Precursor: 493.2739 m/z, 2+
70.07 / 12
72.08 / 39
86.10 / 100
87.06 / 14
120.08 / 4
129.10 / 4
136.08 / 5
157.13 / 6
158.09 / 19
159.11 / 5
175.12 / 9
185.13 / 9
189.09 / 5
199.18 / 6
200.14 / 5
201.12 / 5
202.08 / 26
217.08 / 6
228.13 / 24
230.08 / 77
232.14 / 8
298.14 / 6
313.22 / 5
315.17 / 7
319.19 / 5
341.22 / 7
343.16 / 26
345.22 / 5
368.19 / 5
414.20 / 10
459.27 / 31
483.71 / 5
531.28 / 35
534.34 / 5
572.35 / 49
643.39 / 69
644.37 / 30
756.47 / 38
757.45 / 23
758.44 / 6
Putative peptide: (cam)-GDLAINIGR [medium]; else GD(cam)LAINIGR [very low]
These differ only in where the modification sits.
Neutral mass: 984.533 Da
Labelled peaks (top candidate):
86.10,Imm-L/I
87.06,a1
157.13,internal-LA-CO
158.09,y1-NH3
175.12,y1
185.13,internal-LA
200.14,internal-IN-CO
202.08,a2
228.13,internal-IN
230.08,b2
232.14,y2
315.17,a3
341.22,internal-INI
343.16,b3
345.22,y3
414.20,b4
459.27,y4
572.35,y5
643.39,y6
756.47,y7

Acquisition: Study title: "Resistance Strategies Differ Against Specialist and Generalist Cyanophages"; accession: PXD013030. The sample: organism: Synechococcus; treatment: cyanophage infection. The protease here was trypsin. Instrument: Q Exactive (fragmentation by HCD).